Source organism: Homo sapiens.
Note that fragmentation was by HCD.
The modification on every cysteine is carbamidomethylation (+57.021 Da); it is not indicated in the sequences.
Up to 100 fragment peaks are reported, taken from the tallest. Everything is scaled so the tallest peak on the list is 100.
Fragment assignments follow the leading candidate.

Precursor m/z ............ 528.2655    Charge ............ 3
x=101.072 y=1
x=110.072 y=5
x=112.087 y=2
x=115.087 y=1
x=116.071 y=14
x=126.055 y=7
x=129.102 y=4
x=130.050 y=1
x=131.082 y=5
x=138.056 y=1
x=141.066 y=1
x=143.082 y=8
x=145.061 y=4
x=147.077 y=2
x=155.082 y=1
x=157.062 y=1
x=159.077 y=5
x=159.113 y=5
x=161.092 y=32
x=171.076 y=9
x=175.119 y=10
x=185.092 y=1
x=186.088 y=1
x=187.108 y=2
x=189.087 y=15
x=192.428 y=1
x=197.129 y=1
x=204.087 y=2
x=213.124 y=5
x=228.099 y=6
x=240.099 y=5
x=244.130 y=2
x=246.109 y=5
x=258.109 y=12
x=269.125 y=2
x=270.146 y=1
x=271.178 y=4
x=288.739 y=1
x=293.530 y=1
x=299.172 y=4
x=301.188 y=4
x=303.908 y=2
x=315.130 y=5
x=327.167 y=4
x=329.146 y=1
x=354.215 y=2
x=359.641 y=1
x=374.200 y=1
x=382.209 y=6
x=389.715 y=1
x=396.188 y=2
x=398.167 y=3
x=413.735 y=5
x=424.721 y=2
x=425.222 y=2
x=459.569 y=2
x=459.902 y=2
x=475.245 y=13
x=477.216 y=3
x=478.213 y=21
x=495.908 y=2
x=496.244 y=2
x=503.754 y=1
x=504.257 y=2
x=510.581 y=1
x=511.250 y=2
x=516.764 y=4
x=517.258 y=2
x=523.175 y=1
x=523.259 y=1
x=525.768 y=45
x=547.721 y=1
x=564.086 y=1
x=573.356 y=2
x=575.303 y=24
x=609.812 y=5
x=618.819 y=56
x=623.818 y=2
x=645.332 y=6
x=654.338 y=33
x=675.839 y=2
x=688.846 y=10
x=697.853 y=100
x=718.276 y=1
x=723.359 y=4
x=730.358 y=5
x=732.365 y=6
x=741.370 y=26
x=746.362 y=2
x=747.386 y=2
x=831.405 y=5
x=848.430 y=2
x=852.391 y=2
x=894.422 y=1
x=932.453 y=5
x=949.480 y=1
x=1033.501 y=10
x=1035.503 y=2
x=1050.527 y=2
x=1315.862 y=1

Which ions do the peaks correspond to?
175.12 y1+; 747.39 y7+; 374.20 y7++; 848.43 y8+; 424.72 y8++; 949.48 y9+; 475.25 y9++; 1050.53 y10+; 525.77 y10++; 575.30 y11++; 618.82 y12++; 654.34 y13++; 697.85 y14++; 741.37 y15++; 189.09 b2+; 730.36 y7-NH3+; 831.41 y8-NH3+; 932.45 y9-NH3+; 1033.50 y10-NH3+; 516.76 y10-H2O++; 517.26 y10-NH3++; 609.81 y12-H2O++; 645.33 y13-H2O++; 688.85 y14-H2O++; 732.37 y15-H2O++; 171.08 b2-H2O+; 258.11 b3-H2O+; 329.15 b4-H2O+; 161.09 a2+; 131.08 int(SA-CO); 141.07 int(SA-H2O); 145.06 int(SG); 159.08 int(SA); 159.11 int(SV-CO); 186.09 int(NA); 187.11 int(SV); 228.10 int(SSA-H2O); 246.11 int(SSA); 112.09 imm. R-NH3

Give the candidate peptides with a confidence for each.
TSSASVTTTSNASGRR (confident)